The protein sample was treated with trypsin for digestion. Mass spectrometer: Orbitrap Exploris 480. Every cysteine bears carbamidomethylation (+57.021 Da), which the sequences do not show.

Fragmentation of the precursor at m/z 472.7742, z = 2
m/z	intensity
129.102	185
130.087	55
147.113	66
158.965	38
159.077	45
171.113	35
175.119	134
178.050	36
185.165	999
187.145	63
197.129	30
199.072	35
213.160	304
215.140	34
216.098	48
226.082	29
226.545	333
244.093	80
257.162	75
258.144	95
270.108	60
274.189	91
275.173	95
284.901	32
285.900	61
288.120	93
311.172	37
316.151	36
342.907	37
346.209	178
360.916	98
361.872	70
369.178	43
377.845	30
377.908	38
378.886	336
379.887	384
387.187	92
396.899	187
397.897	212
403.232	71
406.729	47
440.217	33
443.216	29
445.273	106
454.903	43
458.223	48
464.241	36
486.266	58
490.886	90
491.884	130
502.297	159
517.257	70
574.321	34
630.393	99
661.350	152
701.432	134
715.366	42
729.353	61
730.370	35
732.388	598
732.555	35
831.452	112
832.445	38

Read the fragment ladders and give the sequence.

Given a precursor m/z of 472.7742 and a charge of 2+, the neutral mass equals 943.534 Da.

y ions read from the C-terminal end; the starting point is water plus a proton (19.018):
y1 147.113: +128.095 = K
y2 275.173: +128.060 = Q
y3 346.209: +71.036 = A
y4 445.273: +99.064 = V
y5 574.321: +129.048 = E
y6 661.350: +87.029 = S
y7 732.388: +71.038 = A
y8 831.452: +99.064 = V
Beyond the last y ion, up to the whole peptide (MH+): 113.09 = L/I

The peptide in the match is LVASEVAQK, at 943.534 Da by calculation. The mass differences alone cannot distinguish L from I.

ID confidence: very high, 99%
Ion assignments: y1 +K at 147.113; y2 +Q at 275.173; y3 +A at 346.209; y4 +V at 445.273; y5 +E at 574.321; y6 +S at 661.350; y7 +A at 732.388; y8 +V at 831.452; b2 +LV at 213.160; y1-H2O at 129.102; y1-NH3 at 130.087; y2-H2O at 257.162; y2-NH3 at 258.144; y7-NH3 at 715.366; a2 at 185.165; int(ASE-H2O) at 270.108; int(ASE) at 288.120; int(SEV) at 316.151; int(VASE) at 387.187